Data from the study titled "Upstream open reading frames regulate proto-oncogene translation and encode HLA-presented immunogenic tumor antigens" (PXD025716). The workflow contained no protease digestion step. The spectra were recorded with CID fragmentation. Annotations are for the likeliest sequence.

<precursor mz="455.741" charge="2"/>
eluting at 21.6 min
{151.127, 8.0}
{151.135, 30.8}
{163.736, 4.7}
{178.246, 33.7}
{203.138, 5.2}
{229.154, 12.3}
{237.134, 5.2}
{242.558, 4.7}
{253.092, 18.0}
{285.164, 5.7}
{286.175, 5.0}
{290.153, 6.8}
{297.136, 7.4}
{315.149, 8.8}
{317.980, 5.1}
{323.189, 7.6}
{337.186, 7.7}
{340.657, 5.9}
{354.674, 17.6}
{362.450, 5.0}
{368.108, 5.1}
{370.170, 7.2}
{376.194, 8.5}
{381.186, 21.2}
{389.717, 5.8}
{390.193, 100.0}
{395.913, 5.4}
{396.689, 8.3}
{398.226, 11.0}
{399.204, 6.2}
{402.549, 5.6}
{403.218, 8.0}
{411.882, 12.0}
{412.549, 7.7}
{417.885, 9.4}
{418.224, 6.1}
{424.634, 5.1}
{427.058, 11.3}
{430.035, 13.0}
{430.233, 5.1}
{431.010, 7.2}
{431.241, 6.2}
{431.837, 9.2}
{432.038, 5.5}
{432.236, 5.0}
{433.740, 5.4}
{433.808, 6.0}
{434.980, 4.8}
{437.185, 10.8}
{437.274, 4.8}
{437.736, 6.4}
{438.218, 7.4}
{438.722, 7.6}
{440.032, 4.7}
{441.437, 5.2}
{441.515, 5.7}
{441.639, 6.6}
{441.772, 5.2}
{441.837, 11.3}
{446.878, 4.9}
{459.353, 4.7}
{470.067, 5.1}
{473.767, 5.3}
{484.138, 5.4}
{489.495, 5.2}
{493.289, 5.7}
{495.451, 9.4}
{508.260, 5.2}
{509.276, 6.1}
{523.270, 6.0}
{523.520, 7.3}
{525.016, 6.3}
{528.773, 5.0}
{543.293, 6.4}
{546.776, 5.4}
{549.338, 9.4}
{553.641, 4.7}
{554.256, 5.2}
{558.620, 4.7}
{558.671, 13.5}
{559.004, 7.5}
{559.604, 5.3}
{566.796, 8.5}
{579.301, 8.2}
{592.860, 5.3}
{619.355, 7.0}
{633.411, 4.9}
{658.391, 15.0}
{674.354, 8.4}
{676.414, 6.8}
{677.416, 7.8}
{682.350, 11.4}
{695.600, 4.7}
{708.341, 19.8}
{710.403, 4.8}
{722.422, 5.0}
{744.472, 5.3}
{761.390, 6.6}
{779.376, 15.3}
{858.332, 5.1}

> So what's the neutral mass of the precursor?
909.467 Da = 2 × (m/z − 1.00728).

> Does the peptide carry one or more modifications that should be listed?
None.

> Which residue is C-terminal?
Leucine or isoleucine (L/I).

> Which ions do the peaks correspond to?
203.138,y2
403.218,y4
658.391,y6
398.226,y7++
253.092,b2
508.260,b4
579.301,b5
290.153,b5++
708.341,b6
354.674,b6++
779.376,b7
390.193,b7++
389.717,y7-NH3++
381.186,b7-H2O++

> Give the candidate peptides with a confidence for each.
1. DHRVAEAL (high)

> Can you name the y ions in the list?
y2, y4, y6 and y7.

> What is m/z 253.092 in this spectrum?
The peak at m/z 253.092 belongs to b2, i.e. the first 2 residues (DH), charge 1+.

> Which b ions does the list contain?
b2, b4, b5, b6 and b7.

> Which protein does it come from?
Arginine vasopressin-induced protein 1 (AVPI1, Q5T686), residues 64 to 71.